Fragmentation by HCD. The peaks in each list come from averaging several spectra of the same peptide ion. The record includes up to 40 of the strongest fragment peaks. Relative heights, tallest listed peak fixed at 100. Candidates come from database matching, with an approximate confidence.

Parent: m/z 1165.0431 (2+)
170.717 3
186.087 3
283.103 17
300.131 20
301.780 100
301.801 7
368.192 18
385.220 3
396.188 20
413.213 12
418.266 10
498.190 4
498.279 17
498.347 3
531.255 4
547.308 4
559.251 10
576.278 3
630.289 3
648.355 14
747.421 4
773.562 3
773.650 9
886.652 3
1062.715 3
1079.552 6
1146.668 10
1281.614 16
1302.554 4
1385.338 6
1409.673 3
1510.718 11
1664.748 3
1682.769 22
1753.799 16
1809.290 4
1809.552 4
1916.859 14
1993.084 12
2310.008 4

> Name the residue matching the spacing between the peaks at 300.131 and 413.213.
Delta = 113.082; match: leucine or isoleucine (L/I) (residue mass 113.084).

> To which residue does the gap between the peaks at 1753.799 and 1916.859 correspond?
That is a gap of 163.060, so it matches tyrosine (Y) (residue mass 163.063).

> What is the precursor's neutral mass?
2328.072 Da, obtained as 2 × (m/z − 1.00728).

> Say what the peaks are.
418.266 y4, 547.308 y5, 648.355 y6, 747.421 y7, 1079.552 y11, 1281.614 y13, 1409.673 y14, 1510.718 y15, 1682.769 y17, 1753.799 y18, 1916.859 y19, 186.087 b2, 300.131 b3, 413.213 b4, 576.278 b5, 283.103 b3-NH3, 396.188 b4-NH3, 559.251 b5-NH3, 630.289 b6-NH3, 385.220 a4

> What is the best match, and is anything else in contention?
QGNIYAGDTQN[Deamidated]SSSSAVTESLAK
Match confidence: 0.99

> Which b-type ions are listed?
b2, b3, b4 and b5.

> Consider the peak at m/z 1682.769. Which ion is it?
The ion at m/z 1682.769 is y17, corresponding to the last 17 residues (GDTQNSSSSAVTESLAK), charge 1+.